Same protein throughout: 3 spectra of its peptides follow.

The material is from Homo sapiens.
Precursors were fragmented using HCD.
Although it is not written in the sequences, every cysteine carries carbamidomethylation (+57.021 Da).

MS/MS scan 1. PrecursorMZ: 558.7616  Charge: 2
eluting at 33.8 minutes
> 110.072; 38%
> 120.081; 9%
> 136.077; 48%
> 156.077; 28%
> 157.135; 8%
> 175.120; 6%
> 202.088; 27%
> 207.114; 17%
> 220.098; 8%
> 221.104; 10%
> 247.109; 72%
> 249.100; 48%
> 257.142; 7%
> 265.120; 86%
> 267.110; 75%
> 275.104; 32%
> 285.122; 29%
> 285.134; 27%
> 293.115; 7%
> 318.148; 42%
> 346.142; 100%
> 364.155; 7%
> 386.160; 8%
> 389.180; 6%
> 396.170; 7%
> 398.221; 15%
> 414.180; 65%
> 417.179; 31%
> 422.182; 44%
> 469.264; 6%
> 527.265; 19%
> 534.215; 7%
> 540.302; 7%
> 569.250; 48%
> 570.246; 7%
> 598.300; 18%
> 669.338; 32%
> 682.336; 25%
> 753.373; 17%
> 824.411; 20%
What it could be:
#1 EYAAIFHEH, confident
Identified fragments:
> 110.072; 38% = H immonium
> 120.081; 9% = F immonium
> 136.077; 48% = Y immonium
> 156.077; 28% = y1
> 157.135; 8% = ?
> 175.120; 6% = ?
> 202.088; 27% = ?
> 207.114; 17% = ?
> 220.098; 8% = ?
> 221.104; 10% = ?
> 247.109; 72% = ?
> 249.100; 48% = ?
> 257.142; 7% = int FH-CO
> 265.120; 86% = a2
> 267.110; 75% = y2-H2O
> 275.104; 32% = b2-H2O
> 285.122; 29% = y2
> 285.134; 27% = int FH
> 293.115; 7% = b2
> 318.148; 42% = ?
> 346.142; 100% = b3-H2O
> 364.155; 7% = b3
> 386.160; 8% = ?
> 389.180; 6% = ?
> 396.170; 7% = int FHE-H2O
> 398.221; 15% = int IFH
> 414.180; 65% = int FHE
> 417.179; 31% = b4-H2O
> 422.182; 44% = y3
> 469.264; 6% = ?
> 527.265; 19% = int IFHE
> 534.215; 7% = ?
> 540.302; 7% = ?
> 569.250; 48% = y4
> 570.246; 7% = ?
> 598.300; 18% = ?
> 669.338; 32% = ?
> 682.336; 25% = y5
> 753.373; 17% = y6
> 824.411; 20% = y7

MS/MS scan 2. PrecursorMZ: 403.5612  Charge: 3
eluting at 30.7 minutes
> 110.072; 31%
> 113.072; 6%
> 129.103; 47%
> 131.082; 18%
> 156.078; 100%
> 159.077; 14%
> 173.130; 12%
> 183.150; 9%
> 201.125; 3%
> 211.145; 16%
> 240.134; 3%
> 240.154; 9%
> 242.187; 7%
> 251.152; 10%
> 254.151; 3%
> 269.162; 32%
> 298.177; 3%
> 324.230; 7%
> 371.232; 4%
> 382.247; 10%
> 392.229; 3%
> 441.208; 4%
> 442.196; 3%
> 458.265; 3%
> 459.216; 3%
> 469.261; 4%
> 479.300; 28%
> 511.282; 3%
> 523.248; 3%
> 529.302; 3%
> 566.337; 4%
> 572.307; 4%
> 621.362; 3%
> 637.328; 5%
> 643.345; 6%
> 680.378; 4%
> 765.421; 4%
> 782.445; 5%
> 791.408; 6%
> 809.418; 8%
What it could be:
#1 ASLKENSPLLH, confident
Identified fragments:
> 110.072; 31% = H immonium
> 113.072; 6% = ?
> 129.103; 47% = ?
> 131.082; 18% = a2
> 156.078; 100% = y1
> 159.077; 14% = b2
> 173.130; 12% = int SL-CO
> 183.150; 9% = int PL-CO
> 201.125; 3% = int SL
> 211.145; 16% = int PL
> 240.134; 3% = ?
> 240.154; 9% = y4^2
> 242.187; 7% = int LK
> 251.152; 10% = y2-H2O
> 254.151; 3% = b3-H2O
> 269.162; 32% = y2
> 298.177; 3% = int SPL
> 324.230; 7% = int PLL
> 371.232; 4% = int LKE
> 382.247; 10% = y3
> 392.229; 3% = ?
> 441.208; 4% = ?
> 442.196; 3% = ?
> 458.265; 3% = int SLKE
> 459.216; 3% = ?
> 469.261; 4% = y8^2
> 479.300; 28% = y4
> 511.282; 3% = ?
> 523.248; 3% = ?
> 529.302; 3% = b5
> 566.337; 4% = y5
> 572.307; 4% = ?
> 621.362; 3% = ?
> 637.328; 5% = ?
> 643.345; 6% = b6
> 680.378; 4% = y6
> 765.421; 4% = ?
> 782.445; 5% = ?
> 791.408; 6% = y7-H2O
> 809.418; 8% = y7

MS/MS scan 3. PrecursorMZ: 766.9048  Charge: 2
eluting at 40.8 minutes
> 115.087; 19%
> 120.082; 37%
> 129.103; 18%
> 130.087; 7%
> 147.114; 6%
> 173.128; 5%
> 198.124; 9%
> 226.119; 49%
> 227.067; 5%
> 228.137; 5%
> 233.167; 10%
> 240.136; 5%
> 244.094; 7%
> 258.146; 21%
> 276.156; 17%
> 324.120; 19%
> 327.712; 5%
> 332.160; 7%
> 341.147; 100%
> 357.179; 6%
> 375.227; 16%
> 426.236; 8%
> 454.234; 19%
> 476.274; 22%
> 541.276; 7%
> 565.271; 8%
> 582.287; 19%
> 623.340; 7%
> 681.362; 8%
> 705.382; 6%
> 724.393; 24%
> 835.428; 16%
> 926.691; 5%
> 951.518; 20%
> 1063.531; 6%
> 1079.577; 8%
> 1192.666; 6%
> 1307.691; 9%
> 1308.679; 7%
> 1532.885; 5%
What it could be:
#1 PQDLQVQTFTVEK, confident
Identified fragments:
> 115.087; 19% = ?
> 120.082; 37% = F immonium
> 129.103; 18% = y1-H2O
> 130.087; 7% = y1-NH3
> 147.114; 6% = y1
> 173.128; 5% = ?
> 198.124; 9% = a2
> 226.119; 49% = b2
> 227.067; 5% = ?
> 228.137; 5% = int QV
> 233.167; 10% = ?
> 240.136; 5% = ?
> 244.094; 7% = int QD
> 258.146; 21% = y2-H2O
> 276.156; 17% = y2
> 324.120; 19% = b3-NH3
> 327.712; 5% = ?
> 332.160; 7% = ?
> 341.147; 100% = b3
> 357.179; 6% = int QDL
> 375.227; 16% = y3
> 426.236; 8% = a4
> 454.234; 19% = b4
> 476.274; 22% = y4
> 541.276; 7% = ?
> 565.271; 8% = b5-NH3
> 582.287; 19% = b5
> 623.340; 7% = y5
> 681.362; 8% = b6
> 705.382; 6% = ?
> 724.393; 24% = y6
> 835.428; 16% = y7-NH3
> 926.691; 5% = ?
> 951.518; 20% = y8
> 1063.531; 6% = ?
> 1079.577; 8% = y9
> 1192.666; 6% = y10
> 1307.691; 9% = y11
> 1308.679; 7% = ?
> 1532.885; 5% = ?

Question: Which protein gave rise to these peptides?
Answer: Catenin alpha-3 (CTNNA3, Q9UI47).

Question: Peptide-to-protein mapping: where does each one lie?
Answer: PQDLQVQTFTVEK (13-25), ASLKENSPLLH (209-219), EYAAIFHEH (413-421).

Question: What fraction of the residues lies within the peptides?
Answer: Together they cover 33 out of 895 residues (4%).